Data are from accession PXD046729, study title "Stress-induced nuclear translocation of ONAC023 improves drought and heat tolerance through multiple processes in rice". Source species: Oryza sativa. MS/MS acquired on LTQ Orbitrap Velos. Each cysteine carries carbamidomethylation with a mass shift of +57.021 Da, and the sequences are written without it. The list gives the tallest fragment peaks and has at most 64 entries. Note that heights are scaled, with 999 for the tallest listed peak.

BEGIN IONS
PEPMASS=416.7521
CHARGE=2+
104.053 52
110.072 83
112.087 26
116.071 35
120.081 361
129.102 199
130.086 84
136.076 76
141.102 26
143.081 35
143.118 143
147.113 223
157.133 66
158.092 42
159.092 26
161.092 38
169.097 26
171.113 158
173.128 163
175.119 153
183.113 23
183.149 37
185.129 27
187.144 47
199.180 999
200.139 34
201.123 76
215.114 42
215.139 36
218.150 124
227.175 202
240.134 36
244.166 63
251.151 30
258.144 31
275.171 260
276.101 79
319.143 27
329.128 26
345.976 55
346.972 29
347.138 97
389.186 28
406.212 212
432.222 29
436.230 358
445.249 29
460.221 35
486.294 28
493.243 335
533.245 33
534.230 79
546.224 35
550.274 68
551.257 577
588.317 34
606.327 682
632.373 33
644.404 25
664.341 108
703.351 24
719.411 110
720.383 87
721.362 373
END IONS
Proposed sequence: LLM[Oxidation]LAAGK
How sure: probable
Alternative assignments: none in contention
Elemental formula: C37H69N9O10S; Error: +1.0 ppm; Matched intensity: 37%; Bond coverage: 4 of 7; Precursor neutral mass: 831.490 Da; Stretches of unproven order: M3-A5, A6-G7
Identified fragments: 104.053 imm. M, 129.102 y1-H2O, 130.086 y1-NH3, 147.113 y1, 199.180 a2, 227.175 b2, 258.144 y3-NH3, 275.171 y3, 445.249 int LM[Oxidation]LA, 606.327 y6, 719.411 y7